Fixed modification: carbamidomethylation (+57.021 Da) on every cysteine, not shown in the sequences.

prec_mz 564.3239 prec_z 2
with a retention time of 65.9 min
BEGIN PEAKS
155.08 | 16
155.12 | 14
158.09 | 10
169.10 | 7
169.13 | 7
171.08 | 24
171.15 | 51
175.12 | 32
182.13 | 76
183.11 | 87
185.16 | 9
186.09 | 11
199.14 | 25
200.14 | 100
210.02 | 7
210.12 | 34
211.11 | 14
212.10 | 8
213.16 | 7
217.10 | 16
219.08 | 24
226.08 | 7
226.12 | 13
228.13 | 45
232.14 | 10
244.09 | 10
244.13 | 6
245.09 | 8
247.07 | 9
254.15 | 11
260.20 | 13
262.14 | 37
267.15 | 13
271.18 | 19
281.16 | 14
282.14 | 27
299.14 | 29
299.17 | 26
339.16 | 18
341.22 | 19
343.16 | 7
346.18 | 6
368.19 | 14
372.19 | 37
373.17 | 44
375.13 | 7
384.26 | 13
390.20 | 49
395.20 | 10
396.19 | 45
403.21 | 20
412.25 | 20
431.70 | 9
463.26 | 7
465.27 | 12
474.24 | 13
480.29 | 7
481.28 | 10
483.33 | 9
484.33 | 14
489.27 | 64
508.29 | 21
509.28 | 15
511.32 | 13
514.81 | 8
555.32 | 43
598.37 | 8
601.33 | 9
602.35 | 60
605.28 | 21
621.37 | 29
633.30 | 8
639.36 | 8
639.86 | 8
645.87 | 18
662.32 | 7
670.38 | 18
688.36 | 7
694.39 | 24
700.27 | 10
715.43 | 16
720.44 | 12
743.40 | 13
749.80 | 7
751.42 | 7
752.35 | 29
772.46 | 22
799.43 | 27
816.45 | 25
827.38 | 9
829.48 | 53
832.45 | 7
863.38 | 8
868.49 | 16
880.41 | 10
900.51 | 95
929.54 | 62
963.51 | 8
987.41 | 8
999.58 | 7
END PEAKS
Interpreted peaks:
mz,ion
262.14,y2
390.20,y3
489.27,y4
602.35,y5
715.43,y6
772.46,y7
829.48,y8
900.51,y9
999.58,y10
228.13,b2
299.17,b3
244.13,y2-H2O
372.19,y3-H2O
373.17,y3-NH3
210.12,b2-H2O
211.11,b2-NH3
281.16,b3-H2O
282.14,b3-NH3
339.16,b4-NH3
395.20,b5-H2O
396.19,b5-NH3
508.29,b6-H2O
509.28,b6-NH3
621.37,b7-H2O
720.44,b8-H2O
200.14,a2
271.18,a3
555.32,p-H2O²⁺
185.16,int LV-CO
186.09,int AGG
213.16,int LV
244.09,int QD
341.22,int LVQ
343.16,int VQD
What it could be:
- QVAGGLLVQDK: secure, 99%
Modifications: none; Chemical formula: C49H86N14O16; Share of listed intensity explained: 49%; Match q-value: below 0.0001; Organism: Ruegeria pomeroyi; Order taken from the database: D10-K11

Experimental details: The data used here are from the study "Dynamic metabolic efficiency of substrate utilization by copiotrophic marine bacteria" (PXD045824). The study covers Alteromonas macleodii and Ruegeria pomeroyi DSS-3. Protease: trypsin. Measurements were performed with Orbitrap Fusion as the instrument.